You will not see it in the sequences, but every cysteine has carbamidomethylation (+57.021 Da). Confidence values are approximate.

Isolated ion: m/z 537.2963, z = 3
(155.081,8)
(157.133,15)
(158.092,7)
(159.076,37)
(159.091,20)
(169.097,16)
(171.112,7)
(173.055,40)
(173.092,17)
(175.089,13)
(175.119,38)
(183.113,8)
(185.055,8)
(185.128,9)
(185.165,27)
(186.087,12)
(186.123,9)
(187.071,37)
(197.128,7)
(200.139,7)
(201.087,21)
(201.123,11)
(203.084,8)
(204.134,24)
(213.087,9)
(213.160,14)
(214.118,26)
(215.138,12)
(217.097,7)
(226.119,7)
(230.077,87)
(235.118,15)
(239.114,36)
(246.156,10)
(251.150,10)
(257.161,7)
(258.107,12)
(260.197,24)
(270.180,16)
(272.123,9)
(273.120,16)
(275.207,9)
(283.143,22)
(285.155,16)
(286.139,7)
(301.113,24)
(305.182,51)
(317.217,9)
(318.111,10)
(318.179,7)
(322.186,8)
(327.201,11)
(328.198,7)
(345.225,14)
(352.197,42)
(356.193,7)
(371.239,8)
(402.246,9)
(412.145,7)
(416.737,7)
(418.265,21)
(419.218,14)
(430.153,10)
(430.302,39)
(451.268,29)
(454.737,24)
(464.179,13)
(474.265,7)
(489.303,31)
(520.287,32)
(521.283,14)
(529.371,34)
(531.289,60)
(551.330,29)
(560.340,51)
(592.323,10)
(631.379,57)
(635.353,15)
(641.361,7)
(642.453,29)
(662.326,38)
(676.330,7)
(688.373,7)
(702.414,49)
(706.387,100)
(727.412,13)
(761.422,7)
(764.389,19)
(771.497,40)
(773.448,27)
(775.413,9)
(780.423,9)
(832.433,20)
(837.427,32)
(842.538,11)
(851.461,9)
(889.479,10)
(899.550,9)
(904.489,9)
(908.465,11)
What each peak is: 204.134 [y2], 305.182 [y3], 418.265 [y4], 489.303 [y5], 560.340 [y6], 631.379 [y7], 702.414 [y8], 773.448 [y9], 904.489 [y10], 239.114 [b2], 352.197 [b3], 451.268 [b4], 635.353 [b6], 318.179 [b6^2], 706.387 [b7], 837.427 [b8], 419.218 [b8^2], 908.465 [b9], 454.737 [b9^2], 186.123 [y2-H2O], 201.123 [y4-NH3^2], 520.287 [b5-H2O], 688.373 [b7-H2O], 531.289 [prec-H2O^3], 214.118 [internal AAA], 285.155 [internal AAAA], 327.201 [internal AAAL]
Proposed peptide: THLVSPAMAAAAALTGK
ID confidence: firm
Modified residues: none
Elemental formula: C70H120N20O21S
Theoretical neutral mass: 1608.8658 Da
Matched intensity: 41%
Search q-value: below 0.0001
Protein match: 3-isopropylmalate dehydratase large subunit (leuC, Q5LX06)
Protein positions: 444-460
Protein's organism: Ruegeria pomeroyi
Measured neutral mass: 1608.867 Da

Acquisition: The study covers Alteromonas macleodii and Ruegeria pomeroyi DSS-3. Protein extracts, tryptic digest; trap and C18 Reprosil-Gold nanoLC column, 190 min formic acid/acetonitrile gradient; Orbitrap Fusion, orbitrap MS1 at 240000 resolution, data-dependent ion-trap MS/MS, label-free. The peptides result from digestion with trypsin. Data were collected on Orbitrap Fusion.